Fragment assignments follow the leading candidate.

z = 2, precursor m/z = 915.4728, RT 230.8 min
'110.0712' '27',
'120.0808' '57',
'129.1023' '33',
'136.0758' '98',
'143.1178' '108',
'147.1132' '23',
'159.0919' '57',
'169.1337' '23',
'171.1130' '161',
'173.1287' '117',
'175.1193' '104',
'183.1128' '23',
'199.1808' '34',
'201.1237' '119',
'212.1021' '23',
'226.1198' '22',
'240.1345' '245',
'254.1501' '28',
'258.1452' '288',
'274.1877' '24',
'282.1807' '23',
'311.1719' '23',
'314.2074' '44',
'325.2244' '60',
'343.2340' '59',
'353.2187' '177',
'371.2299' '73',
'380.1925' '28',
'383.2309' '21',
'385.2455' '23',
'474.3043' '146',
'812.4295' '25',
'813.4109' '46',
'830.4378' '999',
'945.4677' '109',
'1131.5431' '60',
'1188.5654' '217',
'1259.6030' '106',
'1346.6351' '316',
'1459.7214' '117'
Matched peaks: 175.12 is y1 +R | 274.19 is y2 +V | 474.30 is y4 +SI | 830.44 is y8 | 945.47 is y9 +D | 1131.54 is y10 +W | 1188.57 is y11 +G | 1259.60 is y12 +A | 1346.64 is y13 +S | 1459.72 is y14 +I | 171.11 is b2 +AV | 258.15 is b3 +S | 371.23 is b4 +I | 812.43 is y8-H2O | 813.41 is y8-NH3 | 240.13 is b3-H2O | 353.22 is b4-H2O | 143.12 is a2 | 343.23 is a4 | 173.13 is int SI-CO | 183.11 is int SI-H2O | 201.12 is int SI | 314.21 is int SII | 385.25 is int IISA | 159.09 is W immonium
Putative peptide: AVSIISAGWDPGSDSIVR
Probability correct: 99%
Lower-ranked matches: none found
Formula: C80H128N22O27 | Calculated monoisotopic mass: 1828.9319 Da | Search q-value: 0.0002 | Precursor neutral mass: 1828.931 Da | Stretches of unproven order: A1-V2, P11-D14, S15-I16

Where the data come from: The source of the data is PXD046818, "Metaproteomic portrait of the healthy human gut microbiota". Proteins were proteolysed with trypsin. Recorded with HCD fragmentation (instrument: orbitrap).